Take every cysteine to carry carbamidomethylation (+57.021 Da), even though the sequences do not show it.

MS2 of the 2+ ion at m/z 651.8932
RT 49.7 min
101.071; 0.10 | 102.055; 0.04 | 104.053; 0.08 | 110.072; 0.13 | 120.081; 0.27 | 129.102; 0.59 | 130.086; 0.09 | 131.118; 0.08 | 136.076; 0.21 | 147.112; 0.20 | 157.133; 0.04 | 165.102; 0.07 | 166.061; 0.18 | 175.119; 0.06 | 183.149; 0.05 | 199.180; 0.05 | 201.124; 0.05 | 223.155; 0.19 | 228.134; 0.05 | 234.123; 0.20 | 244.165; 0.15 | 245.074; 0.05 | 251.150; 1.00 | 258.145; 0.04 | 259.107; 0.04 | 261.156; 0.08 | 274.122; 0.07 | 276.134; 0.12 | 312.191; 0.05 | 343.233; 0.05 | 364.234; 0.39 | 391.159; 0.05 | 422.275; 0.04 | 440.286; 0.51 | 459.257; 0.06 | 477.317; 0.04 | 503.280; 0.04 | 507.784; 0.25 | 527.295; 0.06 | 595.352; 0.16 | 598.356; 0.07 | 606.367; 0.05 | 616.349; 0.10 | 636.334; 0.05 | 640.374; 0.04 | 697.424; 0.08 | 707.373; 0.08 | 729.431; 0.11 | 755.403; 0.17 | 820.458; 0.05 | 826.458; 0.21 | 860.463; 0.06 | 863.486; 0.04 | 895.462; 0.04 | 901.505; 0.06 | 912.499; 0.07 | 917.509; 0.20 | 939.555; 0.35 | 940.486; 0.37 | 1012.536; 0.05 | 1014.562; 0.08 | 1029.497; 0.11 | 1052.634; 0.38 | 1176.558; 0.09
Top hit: LHIIEVGTPPVK, confident
Error: +0.9 ppm; Matched intensity: 51%; Bonds covered: 9 of 11; Taxon: Nasonia vitripennis
Ions assigned: 147.112 [y1] | 343.233 [y3] | 440.286 [y4] | 598.356 [y6] | 697.424 [y7] | 826.458 [y8] | 939.555 [y9] | 1052.634 [y10] | 595.352 [y11(2+)] | 251.150 [b2] | 364.234 [b3] | 477.317 [b4] | 129.102 [y1-H2O] | 130.086 [y1-NH3] | 422.275 [y4-H2O] | 223.155 [a2] | 258.145 [internal-VGT] | 102.055 [immonium E] | 110.072 [immonium H]
Probably mixed in: LRQEIDANPPLAGAYTPK (3+, m/z 652.02): 244.165 [y2] | 527.295 [b4] | 636.334 [y6] | 640.374 [b5] | 707.373 [y7] | 755.403 [b6] | 820.458 [y8] | 917.509 [y9] | 940.486 [b8] | 1014.562 [y10]

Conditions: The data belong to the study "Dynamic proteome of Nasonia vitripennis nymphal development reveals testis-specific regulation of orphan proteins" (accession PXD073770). The sample was sourced from Nasonia vitripennis. Enzymatic digestion was performed using trypsin. The experiment used Q Exactive HF as its mass spectrometer.